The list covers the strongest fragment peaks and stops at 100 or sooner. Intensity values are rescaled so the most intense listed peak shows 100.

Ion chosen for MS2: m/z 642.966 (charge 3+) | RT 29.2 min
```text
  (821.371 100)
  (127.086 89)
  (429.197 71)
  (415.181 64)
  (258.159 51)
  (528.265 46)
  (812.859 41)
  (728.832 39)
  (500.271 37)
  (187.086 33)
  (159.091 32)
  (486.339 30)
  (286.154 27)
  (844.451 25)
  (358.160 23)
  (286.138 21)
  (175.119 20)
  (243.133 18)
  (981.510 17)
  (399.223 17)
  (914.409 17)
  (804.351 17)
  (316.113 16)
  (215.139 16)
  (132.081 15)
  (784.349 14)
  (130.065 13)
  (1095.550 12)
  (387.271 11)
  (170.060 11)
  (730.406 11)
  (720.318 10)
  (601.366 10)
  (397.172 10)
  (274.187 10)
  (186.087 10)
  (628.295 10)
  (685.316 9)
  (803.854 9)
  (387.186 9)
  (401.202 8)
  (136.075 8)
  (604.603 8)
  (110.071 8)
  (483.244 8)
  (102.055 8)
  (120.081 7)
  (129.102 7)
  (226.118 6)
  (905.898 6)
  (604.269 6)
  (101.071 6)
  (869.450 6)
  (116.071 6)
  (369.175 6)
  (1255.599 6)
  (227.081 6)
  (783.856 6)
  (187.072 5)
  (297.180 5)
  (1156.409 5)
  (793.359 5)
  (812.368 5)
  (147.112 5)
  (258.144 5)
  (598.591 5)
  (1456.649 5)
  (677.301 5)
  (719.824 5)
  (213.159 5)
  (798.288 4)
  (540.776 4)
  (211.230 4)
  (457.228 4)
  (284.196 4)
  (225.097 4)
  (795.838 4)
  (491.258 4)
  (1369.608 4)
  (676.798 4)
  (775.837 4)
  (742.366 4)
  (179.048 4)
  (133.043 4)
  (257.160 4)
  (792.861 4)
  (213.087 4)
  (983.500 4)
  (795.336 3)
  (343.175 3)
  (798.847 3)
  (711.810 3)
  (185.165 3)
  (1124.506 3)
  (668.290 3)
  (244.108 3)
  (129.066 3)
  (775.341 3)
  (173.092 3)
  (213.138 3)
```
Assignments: 101.071 = Q immonium; 102.055 = E immonium; 110.071 = H immonium; 133.043 = C(cam) immonium; 159.091 = W immonium; 175.119 = y1; 185.165 = internal VI-CO; 186.087 = internal GQ; 213.159 = internal VI; 244.108 = internal WG; 257.160 = y2-NH3; 258.159 = a2; 274.187 = y2; 286.154 = b2; 343.175 = b3; 387.271 = y3; 457.228 = internal EDVI; 486.339 = y4; 491.258 = y8 2+; 601.366 = y5; 628.295 = y10 2+; 676.798 = y11-NH3 2+; 677.301 = y11-NH3 2+ iso1; 685.316 = y11 2+; 719.824 = y12-H2O 2+; 720.318 = y12-NH3 2+; 728.832 = y12 2+; 730.406 = y6; 783.856 = y13-H2O 2+; 784.349 = y13-NH3 2+; 792.861 = y13 2+; 793.359 = y13 2+ iso1; 812.368 = y14-H2O 2+; 812.859 = y14-NH3 2+; 821.371 = y14 2+; 844.451 = y7; 905.898 = y15-NH3 2+; 914.409 = y15 2+; 981.510 = y8; 1095.550 = y9; 1456.649 = y12
Proposed sequence: VWGQSNC(+57.02)NHNEDVIVR [99%]
Share of listed intensity explained: 45% | Protein: Deleted in malignant brain tumors 1 protein-like (LOC116299620, A0A6P8IDD0) | Protein positions: 736-751 | Neutral mass: 1925.876 Da

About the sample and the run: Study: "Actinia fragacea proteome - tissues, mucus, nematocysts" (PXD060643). The material is from Actinia fragacea. The sample: extract: SDT buffer protein extract, trypsin digest. Peptides were produced with trypsin as the protease. Acquired on Q Exactive HF.